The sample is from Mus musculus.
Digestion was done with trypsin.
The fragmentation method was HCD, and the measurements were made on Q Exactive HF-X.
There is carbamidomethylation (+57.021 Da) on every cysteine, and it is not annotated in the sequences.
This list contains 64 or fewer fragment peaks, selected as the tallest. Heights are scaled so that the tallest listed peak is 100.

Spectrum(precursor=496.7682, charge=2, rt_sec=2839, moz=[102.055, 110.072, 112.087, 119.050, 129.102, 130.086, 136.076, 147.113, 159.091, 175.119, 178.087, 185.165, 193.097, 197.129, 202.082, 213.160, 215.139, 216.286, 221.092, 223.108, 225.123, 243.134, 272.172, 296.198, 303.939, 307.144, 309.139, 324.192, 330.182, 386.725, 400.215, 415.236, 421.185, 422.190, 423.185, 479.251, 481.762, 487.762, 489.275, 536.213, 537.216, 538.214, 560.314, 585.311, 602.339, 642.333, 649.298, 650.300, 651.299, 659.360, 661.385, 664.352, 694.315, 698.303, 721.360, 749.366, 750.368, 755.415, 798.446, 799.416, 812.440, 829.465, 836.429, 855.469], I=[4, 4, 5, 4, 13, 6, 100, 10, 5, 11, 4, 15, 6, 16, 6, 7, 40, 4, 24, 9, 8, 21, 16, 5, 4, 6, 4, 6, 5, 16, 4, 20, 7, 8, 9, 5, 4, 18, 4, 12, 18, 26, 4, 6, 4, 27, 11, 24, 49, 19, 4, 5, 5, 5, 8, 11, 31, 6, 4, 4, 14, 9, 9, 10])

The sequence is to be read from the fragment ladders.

A neutral mass of 991.522 Da follows from the precursor at m/z 496.7682 with charge 2+.

y series, C-terminal end first, starting from the mass of water plus a proton (19.018):
y1 175.119: +156.101 = R
y2 272.172: +97.053 = P
y(n) 602.339: +330.167 = a stretch of undetermined residues
y(n) 659.360: +57.021 = G
y(n) 829.465: +170.105 = tentatively A + V, or G + L/I, order unknown
The last y ion falls 163.06 short of MH+, which corresponds to Y

Here is the b series, read from the N-terminus and starting from a proton (1.007):
b2 221.092: +220.085 = tentatively G + Y, order unknown
b(n) 721.360: +500.268 = a stretch of undetermined residues
From the final b ion to the full peptide (MH+, water subtracted): 253.16 = tentatively P + R, order unknown

Across the two ladders, b 221.092 to the complement of y 829.465: 57.02 = G
Across the two ladders, b 221.092 to the complement of y 659.360: 113.08 = L/I

These steps get as far as YGLG(330.167 Da)PR, leaving the gaps open. Mass does not tell L from I, so L stands for either.

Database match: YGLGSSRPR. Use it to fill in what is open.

330.167: SSR, 330.165 by calculation
Peptide mass: 991.520 Da (calculated).

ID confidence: secure
Assignments:
112.087,imm. R-NH3
136.076,imm. Y
175.119,y1
193.097,a2
221.092,b2
272.172,y2
330.182,y6^2
386.725,y7^2
415.236,y8^2
487.762,precursor-H2O^2
585.311,y5-NH3
602.339,y5
642.333,y6-NH3
659.360,y6
721.360,b7
755.415,y7-NH3
812.440,y8-NH3
829.465,y8